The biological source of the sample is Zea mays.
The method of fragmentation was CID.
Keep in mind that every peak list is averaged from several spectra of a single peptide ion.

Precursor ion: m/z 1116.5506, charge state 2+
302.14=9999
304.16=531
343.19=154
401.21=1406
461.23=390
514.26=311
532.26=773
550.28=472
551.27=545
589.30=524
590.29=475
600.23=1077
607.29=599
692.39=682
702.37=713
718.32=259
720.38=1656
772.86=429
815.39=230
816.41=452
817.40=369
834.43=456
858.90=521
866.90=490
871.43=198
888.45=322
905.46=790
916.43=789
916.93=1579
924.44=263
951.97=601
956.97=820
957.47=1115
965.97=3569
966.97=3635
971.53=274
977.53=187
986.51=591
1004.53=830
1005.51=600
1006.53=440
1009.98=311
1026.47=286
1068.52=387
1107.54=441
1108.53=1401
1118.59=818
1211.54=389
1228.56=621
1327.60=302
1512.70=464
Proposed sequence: TLATYGINAVC(+57.02)THLGC(+57.02)VVPW 0.99
PTMs: carbamidomethylation on C11 and carbamidomethylation on C16 | Chemical formula: C100H154N26O28S2 | Bond coverage: 10 of 19
Ion assignments: 302.14 = y2, 401.21 = y3, 1068.52 = y9, 1228.56 = y10, 1327.60 = y11, 1512.70 = y13, 550.28 = b5, 607.29 = b6, 720.38 = b7, 834.43 = b8, 905.46 = b9, 1004.53 = b10, 866.90 = b16^2+, 916.43 = b17^2+, 965.97 = b18^2+, 532.26 = b5-18, 589.30 = b6-18, 702.37 = b7-18, 816.41 = b8-18, 817.40 = b8-17, 888.45 = b9-17, 986.51 = b10-18, 956.97 = b18-18^2+, 957.47 = b18-17^2+, 1005.51 = b19-18^2+, 692.39 = a7, 1107.54 = p-18^2+, 916.93 = b17^2+ 13C